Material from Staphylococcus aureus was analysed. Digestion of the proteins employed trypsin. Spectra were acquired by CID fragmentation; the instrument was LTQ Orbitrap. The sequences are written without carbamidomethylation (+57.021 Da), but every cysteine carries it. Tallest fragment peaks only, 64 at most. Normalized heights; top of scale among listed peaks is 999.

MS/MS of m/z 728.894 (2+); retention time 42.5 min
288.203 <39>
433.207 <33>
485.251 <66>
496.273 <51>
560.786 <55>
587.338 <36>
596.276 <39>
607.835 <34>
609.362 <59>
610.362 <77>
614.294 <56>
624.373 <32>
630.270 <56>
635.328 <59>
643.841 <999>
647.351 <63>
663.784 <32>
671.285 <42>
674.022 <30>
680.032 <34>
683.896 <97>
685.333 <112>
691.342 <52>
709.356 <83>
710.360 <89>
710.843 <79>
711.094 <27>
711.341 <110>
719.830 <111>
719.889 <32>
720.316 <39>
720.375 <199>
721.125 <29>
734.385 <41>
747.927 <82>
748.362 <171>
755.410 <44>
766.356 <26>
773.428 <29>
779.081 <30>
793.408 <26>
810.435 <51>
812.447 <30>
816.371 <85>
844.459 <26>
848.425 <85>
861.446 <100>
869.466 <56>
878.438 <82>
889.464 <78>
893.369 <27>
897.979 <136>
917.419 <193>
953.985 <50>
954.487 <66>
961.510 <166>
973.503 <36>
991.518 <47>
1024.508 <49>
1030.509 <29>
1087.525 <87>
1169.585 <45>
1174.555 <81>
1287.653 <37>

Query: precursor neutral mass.
The neutral mass is 1455.773 Da, from (m/z − 1.00728) × 2.

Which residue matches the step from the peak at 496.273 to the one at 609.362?
The spacing comes out at 113.089. That corresponds to leucine or isoleucine (L/I), residue mass 113.084.

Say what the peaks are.
288.203 -> y(2) | 496.273 -> b(5) | 609.362 -> b(6) | 635.328 -> y(11)-NH3^2 | 643.841 -> y(11)^2 | 647.351 -> y(5) | 719.889 -> p-H2O^2 | 720.375 -> p-NH3^2 | 734.385 -> y(6) | 793.408 -> b(8)-NH3 | 810.435 -> b(8) | 848.425 -> y(7) | 961.510 -> y(8) | 1169.585 -> b(11)

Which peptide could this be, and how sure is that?
GIPEVINSPFDLR
Match probability: 99%
Not ruled out: none in contention